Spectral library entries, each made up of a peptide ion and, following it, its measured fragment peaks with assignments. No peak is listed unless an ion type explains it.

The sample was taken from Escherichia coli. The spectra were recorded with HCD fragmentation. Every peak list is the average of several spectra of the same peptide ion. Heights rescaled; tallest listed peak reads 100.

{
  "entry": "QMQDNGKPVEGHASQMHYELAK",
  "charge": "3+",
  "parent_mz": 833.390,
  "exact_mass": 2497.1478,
  "mzs": [186.124, 195.088, 218.150, 232.111, 242.096, 243.080, 244.093, 260.106, 326.171, 331.234, 370.154, 371.138, 388.164, 460.276, 485.181, 486.165, 623.339, 652.794, 657.229, 686.327, 760.398, 784.339, 827.718, 848.909, 891.440, 1019.496, 1106.530, 1111.517, 1167.510, 1177.567, 1371.646, 1696.810],
  "intensities": [17, 12, 55, 53, 34, 27, 17, 39, 14, 47, 19, 41, 15, 31, 26, 13, 36, 25, 27, 25, 36, 23, 100, 86, 26, 14, 75, 32, 14, 63, 20, 35],
  "annotation": ["internal GK", "internal GH", "y2+", "a2+", "b2-H2O+", "b2-NH3+", "internal QD", "b2+", "internal PVE", "y3+", "b3-H2O+", "b3-NH3+", "b3+", "y4+", "b4-H2O+", "b4-NH3+", "y5+", "b12-NH3++", "b6-NH3+", "y12++", "y6+", "b7-H2O+", "precursor-NH3+++", "y15++", "y7+", "y8+", "y9+", "y20-NH3++", "b11-NH3+", "y10+", "y12+", "y15+"]
}
Reliability: 0.99

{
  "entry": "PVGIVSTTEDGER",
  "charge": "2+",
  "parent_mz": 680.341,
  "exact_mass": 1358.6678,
  "mzs": [169.133, 175.119, 197.128, 254.150, 339.239, 361.182, 367.233, 466.302, 807.346, 894.378, 993.448, 1163.552, 1262.617],
  "intensities": [100, 14, 44, 70, 45, 36, 29, 9, 12, 56, 58, 59, 7],
  "annotation": ["a2+", "y1+", "b2+", "b3+", "a4+", "y3+", "b4+", "b5+", "y7+", "y8+", "y9+", "y11+", "y12+"]
}
Reliability: 0.99